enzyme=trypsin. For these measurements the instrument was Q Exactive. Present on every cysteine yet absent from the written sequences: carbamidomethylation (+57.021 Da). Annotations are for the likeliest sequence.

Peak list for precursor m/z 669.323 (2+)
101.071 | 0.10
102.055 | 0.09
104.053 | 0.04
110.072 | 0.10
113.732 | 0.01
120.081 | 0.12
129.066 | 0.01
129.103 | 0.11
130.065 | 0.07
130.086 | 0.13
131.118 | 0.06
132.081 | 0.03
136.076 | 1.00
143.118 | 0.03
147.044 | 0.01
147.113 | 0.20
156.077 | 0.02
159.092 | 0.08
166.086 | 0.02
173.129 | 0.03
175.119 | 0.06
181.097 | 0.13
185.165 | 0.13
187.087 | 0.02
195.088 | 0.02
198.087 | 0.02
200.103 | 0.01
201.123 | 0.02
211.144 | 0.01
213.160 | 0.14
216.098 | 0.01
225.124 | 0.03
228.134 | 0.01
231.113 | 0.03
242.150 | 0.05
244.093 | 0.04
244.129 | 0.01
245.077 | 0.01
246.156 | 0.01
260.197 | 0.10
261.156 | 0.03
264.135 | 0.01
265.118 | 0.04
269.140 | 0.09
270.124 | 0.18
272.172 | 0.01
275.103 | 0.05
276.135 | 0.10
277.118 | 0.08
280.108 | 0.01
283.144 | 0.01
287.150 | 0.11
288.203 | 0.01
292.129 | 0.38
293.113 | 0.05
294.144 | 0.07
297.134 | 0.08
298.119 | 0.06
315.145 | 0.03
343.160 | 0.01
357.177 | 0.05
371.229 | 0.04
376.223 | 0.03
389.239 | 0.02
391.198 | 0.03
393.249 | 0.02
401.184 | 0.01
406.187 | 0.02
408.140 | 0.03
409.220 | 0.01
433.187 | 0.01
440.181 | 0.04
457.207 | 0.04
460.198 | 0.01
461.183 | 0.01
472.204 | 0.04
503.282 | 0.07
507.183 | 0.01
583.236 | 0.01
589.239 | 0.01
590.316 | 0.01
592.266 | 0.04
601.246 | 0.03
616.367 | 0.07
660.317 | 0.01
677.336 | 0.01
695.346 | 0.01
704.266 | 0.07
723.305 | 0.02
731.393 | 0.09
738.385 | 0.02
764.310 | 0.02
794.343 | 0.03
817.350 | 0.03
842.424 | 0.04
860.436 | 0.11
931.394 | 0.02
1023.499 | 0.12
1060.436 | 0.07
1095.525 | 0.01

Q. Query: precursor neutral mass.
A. That works out to 1336.631 Da: (m/z − 1.00728) × 2.

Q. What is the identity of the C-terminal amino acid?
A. K (lysine).

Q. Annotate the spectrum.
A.
| m/z | ion |
|---|---|
| 101.071 | a1+ |
| 102.055 | Imm-E |
| 129.103 | y1-H2O+ |
| 130.086 | y1-NH3+ |
| 136.076 | Imm-Y |
| 147.113 | y1+ |
| 159.092 | Imm-W |
| 216.098 | int. NE-CO |
| 228.134 | int. LN |
| 244.093 | int. NE |
| 245.077 | int. ED |
| 260.197 | y2+ |
| 265.118 | int. YE-CO |
| 275.103 | int. YE-H2O |
| 287.150 | a2+ |
| 293.113 | int. YE |
| 297.134 | b2-H2O+ |
| 298.119 | b2-NH3+ |
| 315.145 | b2+ |
| 343.160 | int. DLN |
| 357.177 | int. LNE |
| 371.229 | y3-H2O+ |
| 389.239 | y3+ |
| 408.140 | int. YED |
| 460.198 | b3-H2O+ |
| 461.183 | b3-NH3+ |
| 472.204 | int. EDLN |
| 503.282 | y4+ |
| 589.239 | b4-H2O+ |
| 616.367 | y5+ |
| 660.317 | precursor-H2O++ |
| 704.266 | b5-H2O+ |
| 731.393 | y6+ |
| 817.350 | b6-H2O+ |
| 842.424 | y7-H2O+ |
| 860.436 | y7+ |
| 931.394 | b7-H2O+ |
| 1023.499 | y8+ |
| 1060.436 | b8-H2O+ |

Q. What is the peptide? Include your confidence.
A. {"QWYEDLNEIK": 0.99}